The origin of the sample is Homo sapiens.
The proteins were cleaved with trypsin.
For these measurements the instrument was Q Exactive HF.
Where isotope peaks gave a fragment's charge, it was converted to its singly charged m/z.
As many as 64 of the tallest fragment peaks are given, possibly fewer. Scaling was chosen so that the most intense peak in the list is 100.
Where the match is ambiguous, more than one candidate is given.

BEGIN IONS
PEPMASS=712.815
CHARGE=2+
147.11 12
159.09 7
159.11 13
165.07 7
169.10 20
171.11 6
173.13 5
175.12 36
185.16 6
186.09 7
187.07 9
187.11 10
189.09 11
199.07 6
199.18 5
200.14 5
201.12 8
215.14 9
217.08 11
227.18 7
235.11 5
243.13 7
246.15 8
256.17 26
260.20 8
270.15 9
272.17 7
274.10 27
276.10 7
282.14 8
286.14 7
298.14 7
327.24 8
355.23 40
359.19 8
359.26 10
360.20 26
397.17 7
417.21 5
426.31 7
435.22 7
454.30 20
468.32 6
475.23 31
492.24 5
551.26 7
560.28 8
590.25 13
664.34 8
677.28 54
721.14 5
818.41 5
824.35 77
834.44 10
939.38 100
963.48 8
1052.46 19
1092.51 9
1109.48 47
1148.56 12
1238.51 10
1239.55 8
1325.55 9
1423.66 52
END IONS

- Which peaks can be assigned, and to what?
  y1 (175.12), y2 (246.15), y3 (360.20), y4 (475.23), y5 (590.25), y6 (677.28), y7 (824.35), y8 (939.38), y9 (1052.46), y10 (1109.48), y12 (1325.55), b2 (187.11), b2-18 (169.10), b3-18 (298.14), a2 (159.11), GL internal (171.11), NA internal (186.09), EG internal (187.07), SE-28 internal (189.09), SE-18 internal (199.07), SE internal (217.08), FS internal (235.11), SEG internal (274.10), GLD internal (286.14)

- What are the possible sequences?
  VSEGLDFSDDNAR
Match probability: 0.99
Lower-ranked matches: none

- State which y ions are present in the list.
  y1, y2, y3, y4, y5, y6, y7, y8, y9, y10 and y12.

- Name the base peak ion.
  m/z 939.38 is due to y8, that is, the last 8 residues (DFSDDNAR), charge 1+.

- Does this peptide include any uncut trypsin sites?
  There are none.